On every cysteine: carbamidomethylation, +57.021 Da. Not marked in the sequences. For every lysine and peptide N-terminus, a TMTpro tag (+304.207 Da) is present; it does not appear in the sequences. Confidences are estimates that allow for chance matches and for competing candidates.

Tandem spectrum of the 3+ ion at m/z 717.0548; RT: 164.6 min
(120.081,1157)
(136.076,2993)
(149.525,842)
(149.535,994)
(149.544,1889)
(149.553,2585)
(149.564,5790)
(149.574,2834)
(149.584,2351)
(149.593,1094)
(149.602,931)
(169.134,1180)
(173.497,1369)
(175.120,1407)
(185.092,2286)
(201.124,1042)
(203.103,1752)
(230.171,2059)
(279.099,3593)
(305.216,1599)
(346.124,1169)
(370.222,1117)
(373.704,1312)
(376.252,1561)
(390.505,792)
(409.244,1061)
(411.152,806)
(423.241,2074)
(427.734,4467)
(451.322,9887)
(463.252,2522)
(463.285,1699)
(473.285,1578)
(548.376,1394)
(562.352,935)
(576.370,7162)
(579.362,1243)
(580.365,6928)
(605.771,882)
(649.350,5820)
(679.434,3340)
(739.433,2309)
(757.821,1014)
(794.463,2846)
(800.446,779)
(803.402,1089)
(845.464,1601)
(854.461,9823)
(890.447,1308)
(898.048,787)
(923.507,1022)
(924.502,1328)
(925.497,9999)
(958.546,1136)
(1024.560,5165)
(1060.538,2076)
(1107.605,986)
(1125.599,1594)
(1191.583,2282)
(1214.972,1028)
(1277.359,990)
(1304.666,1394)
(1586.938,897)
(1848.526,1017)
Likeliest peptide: ASLYN[Deamidated]AVTTEDVEK (0.99)
Elemental formula: C82[13C]14H155N17[15N]4O33
Theoretical neutral mass: 2148.1447 Da
Precursor error: -1.0 ppm
Share of listed intensity explained: 53%
Bonds covered: 12 of 13
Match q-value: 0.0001
Protein: Phosphoserine aminotransferase (Psat1, Q99K85)
Protein positions: 343-356
Protein's organism: Mus musculus
Fragment annotation: 136.076 imm. Y; 185.092 int. TT-H2O; 201.124 int. SL; 203.103 int. TT; 279.099 int. YN[Deamidated]; 305.216 intact tag; 346.124 int. TED; 376.252 b1; 451.322 y1; 463.285 b2; 548.376 a3; 562.352 y2-H2O; 576.370 b3; 580.365 y2; 679.434 y3; 739.433 b4; 794.463 y4; 854.461 b5; 923.507 y5; 925.497 b6; 1024.560 b7; 1107.605 b8-H2O

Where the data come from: The sample is from Mus musculus. enzyme=trypsin. Fragmentation by HCD; spectra measured on Orbitrap Fusion.